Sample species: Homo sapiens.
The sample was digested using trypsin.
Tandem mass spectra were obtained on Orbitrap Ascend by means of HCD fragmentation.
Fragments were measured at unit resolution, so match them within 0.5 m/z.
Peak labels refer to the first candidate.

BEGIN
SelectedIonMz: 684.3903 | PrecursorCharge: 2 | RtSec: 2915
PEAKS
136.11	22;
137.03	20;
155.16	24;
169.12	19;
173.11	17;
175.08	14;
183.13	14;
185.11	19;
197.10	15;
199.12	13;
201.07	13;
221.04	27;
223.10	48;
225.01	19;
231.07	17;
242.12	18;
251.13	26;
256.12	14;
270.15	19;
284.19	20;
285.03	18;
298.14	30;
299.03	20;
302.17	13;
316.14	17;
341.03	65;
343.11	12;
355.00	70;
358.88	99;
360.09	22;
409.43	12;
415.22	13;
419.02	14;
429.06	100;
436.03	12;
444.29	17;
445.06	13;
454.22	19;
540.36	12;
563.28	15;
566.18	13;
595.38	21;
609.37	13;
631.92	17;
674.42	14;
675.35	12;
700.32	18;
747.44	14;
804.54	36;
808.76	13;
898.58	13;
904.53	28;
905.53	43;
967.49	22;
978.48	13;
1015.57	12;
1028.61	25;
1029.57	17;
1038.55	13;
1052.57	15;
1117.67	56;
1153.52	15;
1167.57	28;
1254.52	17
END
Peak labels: 155.16 = y1 +K(+8), 256.12 = y2 +T, 674.42 = y6, 1117.67 = y10, 251.13 = b2 +HI, 566.18 = b5 +TTL, 898.58 = y8-NH3, 747.44 = b7-H2O, 223.10 = a2
Leading candidate: HITTLQASFLTK(+8) - tentative, 50% / another sequence or form - tentative, 50%
Precursor neutral mass: 1366.766 Da